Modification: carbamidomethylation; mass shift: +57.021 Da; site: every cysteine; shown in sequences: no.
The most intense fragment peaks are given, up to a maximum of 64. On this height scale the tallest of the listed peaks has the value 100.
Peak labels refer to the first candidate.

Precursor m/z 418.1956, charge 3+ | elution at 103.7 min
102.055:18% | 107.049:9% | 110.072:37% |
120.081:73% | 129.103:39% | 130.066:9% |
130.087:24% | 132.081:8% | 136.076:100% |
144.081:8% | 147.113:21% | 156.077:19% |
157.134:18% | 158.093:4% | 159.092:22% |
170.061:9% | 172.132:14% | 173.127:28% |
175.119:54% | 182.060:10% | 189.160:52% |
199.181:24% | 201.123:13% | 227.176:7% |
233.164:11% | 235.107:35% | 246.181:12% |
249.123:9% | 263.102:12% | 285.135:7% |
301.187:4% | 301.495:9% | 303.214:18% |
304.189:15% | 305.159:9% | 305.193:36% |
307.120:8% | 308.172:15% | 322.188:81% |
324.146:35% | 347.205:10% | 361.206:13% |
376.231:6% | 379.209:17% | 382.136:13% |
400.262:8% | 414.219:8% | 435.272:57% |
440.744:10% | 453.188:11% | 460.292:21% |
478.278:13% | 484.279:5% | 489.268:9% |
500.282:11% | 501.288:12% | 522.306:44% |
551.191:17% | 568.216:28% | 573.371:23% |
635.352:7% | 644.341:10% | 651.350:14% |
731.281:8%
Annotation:
| m/z | ion |
|---|---|
| 175.119 | y1 |
| 322.188 | y2 |
| 435.272 | y3 |
| 522.306 | y4 |
| 324.146 | b2 |
| 453.188 | b3 |
| 568.216 | b4 |
| 731.281 | b5 |
| 158.093 | y1-NH3 |
| 305.159 | y2-NH3 |
| 173.127 | SL-CO internal |
| 201.123 | SL internal |
| 382.136 | HED internal |
| 102.055 | E immonium |
| 110.072 | H immonium |
| 120.081 | F immonium |
| 136.076 | Y immonium |
| 159.092 | W immonium |
Peptide: WHEDYSLFR
How sure: confident
Modified residues: none; Formula: C59H77N15O16; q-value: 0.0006; Precursor neutral mass: 1251.565 Da; Order not fixed by the main ion series: W1-H2

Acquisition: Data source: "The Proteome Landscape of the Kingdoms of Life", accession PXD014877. The protease here was trypsin. The mass spectrometer used was Q Exactive, with HCD as the fragmentation method.